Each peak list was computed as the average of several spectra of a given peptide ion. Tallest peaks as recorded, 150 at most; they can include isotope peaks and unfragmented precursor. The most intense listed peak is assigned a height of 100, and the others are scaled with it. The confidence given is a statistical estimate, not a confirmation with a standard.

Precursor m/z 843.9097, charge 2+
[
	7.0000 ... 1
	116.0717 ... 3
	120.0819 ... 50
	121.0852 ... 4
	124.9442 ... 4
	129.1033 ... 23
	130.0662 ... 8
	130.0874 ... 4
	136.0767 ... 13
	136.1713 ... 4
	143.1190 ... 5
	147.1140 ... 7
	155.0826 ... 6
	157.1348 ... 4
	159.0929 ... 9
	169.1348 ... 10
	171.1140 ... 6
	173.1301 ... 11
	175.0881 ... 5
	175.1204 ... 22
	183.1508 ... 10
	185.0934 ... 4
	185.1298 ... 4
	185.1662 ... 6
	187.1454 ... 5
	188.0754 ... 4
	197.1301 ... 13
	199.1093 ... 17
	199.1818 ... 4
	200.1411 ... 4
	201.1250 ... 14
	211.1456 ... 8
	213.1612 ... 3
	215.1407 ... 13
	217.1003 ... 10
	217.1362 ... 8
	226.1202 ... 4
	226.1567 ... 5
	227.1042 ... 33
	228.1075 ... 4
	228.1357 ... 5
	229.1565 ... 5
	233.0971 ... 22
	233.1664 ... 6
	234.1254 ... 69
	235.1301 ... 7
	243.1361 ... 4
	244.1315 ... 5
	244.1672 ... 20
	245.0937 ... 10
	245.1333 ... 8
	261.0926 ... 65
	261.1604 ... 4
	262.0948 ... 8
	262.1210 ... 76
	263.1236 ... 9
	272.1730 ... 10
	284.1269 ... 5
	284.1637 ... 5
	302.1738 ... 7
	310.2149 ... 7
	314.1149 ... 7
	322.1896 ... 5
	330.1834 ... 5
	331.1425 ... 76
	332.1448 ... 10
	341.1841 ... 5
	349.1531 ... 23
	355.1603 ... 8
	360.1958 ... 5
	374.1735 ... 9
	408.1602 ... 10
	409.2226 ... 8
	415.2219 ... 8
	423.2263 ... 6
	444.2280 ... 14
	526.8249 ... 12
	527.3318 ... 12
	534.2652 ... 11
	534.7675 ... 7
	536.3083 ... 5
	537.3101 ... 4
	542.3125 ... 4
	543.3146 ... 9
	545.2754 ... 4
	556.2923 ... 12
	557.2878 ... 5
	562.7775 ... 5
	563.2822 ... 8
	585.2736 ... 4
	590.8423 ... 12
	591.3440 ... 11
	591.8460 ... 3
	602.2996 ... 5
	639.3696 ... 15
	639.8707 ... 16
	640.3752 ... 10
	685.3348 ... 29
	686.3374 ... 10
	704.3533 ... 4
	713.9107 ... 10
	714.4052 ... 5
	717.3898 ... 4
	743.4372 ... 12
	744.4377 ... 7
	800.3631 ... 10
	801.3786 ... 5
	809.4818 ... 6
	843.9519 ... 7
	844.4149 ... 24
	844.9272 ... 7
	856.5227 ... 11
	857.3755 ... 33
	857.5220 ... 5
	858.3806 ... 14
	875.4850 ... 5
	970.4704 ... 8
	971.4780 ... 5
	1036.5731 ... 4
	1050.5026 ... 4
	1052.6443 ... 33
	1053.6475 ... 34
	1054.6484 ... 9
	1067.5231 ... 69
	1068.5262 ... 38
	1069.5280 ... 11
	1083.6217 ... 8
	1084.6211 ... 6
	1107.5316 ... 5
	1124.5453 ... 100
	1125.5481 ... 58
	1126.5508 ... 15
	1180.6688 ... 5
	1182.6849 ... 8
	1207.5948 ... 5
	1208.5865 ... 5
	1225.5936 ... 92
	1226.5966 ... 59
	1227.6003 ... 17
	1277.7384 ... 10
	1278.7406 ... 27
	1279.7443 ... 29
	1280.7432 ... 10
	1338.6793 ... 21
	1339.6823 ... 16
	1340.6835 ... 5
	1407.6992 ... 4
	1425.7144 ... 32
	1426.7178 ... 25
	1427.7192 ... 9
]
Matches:
  NFSLTGPLGDEFSFR (very high)
Modified residues: none
Chemical formula: C77H111N19O24
Theoretical neutral mass: 1685.8049 Da
Order not shown by the fragments: N1-F2, L8-G9
Identified fragments:
| m/z | ion |
|---|---|
| 120.0819 | F immonium |
| 121.0852 | F immonium isotope |
| 143.1190 | internal LG-CO |
| 155.0826 | internal GP |
| 171.1140 | internal LG |
| 173.1301 | internal SL-CO |
| 175.1204 | y1 |
| 183.1508 | internal PL-CO |
| 187.1454 | internal LT-CO |
| 197.1301 | internal LT-H2O |
| 201.1250 | internal SL |
| 211.1456 | internal PL |
| 215.1407 | internal LT |
| 234.1254 | a2 |
| 235.1301 | a2 isotope |
| 245.0937 | b2-NH3 |
| 262.1210 | b2 |
| 263.1236 | b2 isotope |
| 284.1637 | internal SLT-H2O |
| 302.1738 | internal SLT |
| 322.1896 | y2 |
| 331.1425 | b3-H2O |
| 332.1448 | b3-H2O isotope |
| 349.1531 | b3 |
| 409.2226 | y3 |
| 444.2280 | b4-H2O |
| 534.2652 | y9++ |
| 534.7675 | y9++ isotope |
| 545.2754 | b5-H2O |
| 556.2923 | y4 |
| 557.2878 | y4 isotope |
| 562.7775 | y10++ |
| 563.2822 | b5 |
| 602.2996 | b6-H2O |
| 685.3348 | y5 |
| 686.3374 | y5 isotope |
| 704.3533 | y13-H2O++ |
| 800.3631 | y6 |
| 801.3786 | y6 isotope |
| 970.4704 | y8 |
| 971.4780 | y8 isotope |
| 1050.5026 | y9-NH3 |
| 1067.5231 | y9 |
| 1068.5262 | y9 isotope |
| 1069.5280 | y9 2nd isotope |
| 1124.5453 | y10 |
| 1125.5481 | y10 isotope |
| 1126.5508 | y10 2nd isotope |
| 1225.5936 | y11 |
| 1226.5966 | y11 isotope |
| 1227.6003 | y11 2nd isotope |
| 1338.6793 | y12 |
| 1339.6823 | y12 isotope |
| 1340.6835 | y12 2nd isotope |
| 1407.6992 | y13-H2O |
| 1425.7144 | y13 |
| 1426.7178 | y13 isotope |
| 1427.7192 | y13 2nd isotope |

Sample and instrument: The sample material stems from Escherichia coli. Fragmentation was done with HCD.